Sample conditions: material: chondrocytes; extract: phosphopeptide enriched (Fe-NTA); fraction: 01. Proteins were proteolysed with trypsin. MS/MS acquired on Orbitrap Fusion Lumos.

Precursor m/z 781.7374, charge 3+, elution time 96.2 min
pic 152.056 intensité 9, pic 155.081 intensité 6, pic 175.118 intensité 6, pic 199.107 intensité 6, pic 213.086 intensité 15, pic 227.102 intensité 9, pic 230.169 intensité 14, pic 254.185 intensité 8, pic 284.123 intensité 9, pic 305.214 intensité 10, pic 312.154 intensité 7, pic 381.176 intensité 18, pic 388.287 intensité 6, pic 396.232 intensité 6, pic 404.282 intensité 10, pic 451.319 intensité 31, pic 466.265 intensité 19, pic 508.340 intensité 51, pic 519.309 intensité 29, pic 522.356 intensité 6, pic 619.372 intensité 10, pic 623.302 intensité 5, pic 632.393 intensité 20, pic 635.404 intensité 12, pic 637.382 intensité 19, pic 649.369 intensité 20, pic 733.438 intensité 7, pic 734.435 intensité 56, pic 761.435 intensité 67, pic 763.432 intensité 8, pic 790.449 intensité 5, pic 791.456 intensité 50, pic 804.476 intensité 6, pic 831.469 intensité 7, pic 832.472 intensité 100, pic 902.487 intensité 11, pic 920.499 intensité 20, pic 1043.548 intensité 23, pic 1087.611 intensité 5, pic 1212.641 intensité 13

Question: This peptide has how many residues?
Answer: It has 16 residues.

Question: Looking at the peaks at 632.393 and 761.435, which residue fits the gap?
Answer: That is a gap of 129.042, so it matches glutamate (E) (residue mass 129.043).

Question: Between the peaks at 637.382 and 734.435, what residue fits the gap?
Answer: The match is proline (P): gap 97.053, residue mass 97.053.

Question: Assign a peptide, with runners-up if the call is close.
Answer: (tmtpro)-VDIEAPDVS(ph)IEGPEGK(tmtpro) [near certain]

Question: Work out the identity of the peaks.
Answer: 451.319 is y1; 508.340 is y2; 637.382 is y3; 734.435 is y4; 791.456 is y5; 396.232 is y5(2+); 920.499 is y6; 404.282 is b1; 519.309 is b2; 632.393 is b3; 761.435 is b4; 832.472 is b5; 619.372 is y3-H2O; 902.487 is y6-H2O; 1212.641 is b9-H3PO4; 733.438 is a4; 804.476 is a5; 155.081 is internal GP; 199.107 is internal PE-CO; 213.086 is internal PD; 227.102 is internal PE; 284.123 is internal APD; 312.154 is internal PDV; 305.214 is whole tag